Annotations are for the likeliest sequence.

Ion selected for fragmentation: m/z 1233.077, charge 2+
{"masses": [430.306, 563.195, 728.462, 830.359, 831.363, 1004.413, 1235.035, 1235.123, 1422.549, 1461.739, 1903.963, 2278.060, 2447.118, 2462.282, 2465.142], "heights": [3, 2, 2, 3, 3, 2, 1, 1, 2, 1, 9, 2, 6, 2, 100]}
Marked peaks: 430.306 y4, 563.195 b6, 728.462 y7, 830.359 b9, 1004.413 b10, 1461.739 y14, 2465.142 parent
Peptide candidates:
* TSGSDDPGIC(+71.04)SNTDSTQAQVLLGK [low, 60%]

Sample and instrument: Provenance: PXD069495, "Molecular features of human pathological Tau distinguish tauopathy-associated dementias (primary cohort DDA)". Sample species: Homo sapiens. Experimental condition: material: cerebral cortex; clinical group: chronic traumatic encephalopathy; extract: sarkosyl-insoluble fraction. Protease for the digest: trypsin. MS/MS acquired on timsTOF Pro.